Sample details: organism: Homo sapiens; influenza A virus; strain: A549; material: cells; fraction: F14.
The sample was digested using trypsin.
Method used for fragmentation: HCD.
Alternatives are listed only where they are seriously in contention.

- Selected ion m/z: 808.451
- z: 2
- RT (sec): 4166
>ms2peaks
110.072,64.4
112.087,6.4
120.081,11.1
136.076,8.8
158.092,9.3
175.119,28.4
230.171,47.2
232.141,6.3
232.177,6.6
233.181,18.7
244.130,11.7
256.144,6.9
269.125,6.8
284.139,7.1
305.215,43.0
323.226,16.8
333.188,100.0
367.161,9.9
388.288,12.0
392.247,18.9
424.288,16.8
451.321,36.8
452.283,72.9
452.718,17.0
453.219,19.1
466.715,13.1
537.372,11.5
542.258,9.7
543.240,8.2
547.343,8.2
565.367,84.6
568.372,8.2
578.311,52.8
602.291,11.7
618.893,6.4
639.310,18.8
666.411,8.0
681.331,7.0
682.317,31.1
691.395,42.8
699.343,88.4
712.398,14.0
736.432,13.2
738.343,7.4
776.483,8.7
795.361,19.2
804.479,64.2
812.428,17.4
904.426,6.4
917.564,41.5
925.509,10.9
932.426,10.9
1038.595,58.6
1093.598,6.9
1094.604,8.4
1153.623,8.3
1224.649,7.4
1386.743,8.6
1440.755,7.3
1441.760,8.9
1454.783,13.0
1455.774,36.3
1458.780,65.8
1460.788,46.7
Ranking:
* (tmtpro)-SADLLLPPGDTGR	near certain
PTMs: a TMTpro tag on the N-terminus
Molecular formula: C64[13C]7H119N17[15N]2O23
Monoisotopic mass: 1614.8902 Da
Share of listed intensity explained: 45%
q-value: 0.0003
Protein match: Ankyrin repeat and SAM domain-containing protein 1A (ANKS1A, Q92625)
Residues: 870-882
Taxon: Homo sapiens
Stretches of unproven order: P8-D10
Annotated peaks: 112.087: immonium R-NH3, 158.092: y1-NH3, 175.119: y1, 232.141: y2, 305.215: cleaved tag, 333.188: y3, 367.161: internal-PPGD, 392.247: b1, 578.311: b3, 602.291: y6, 681.331: y7-H2O, 682.317: y7-NH3, 691.395: b4, 699.343: y7, 776.483: a5, 804.479: b5, 812.428: y8, 917.564: b6, 925.509: y9, 1038.595: y10, 1153.623: y11, 1224.649: y12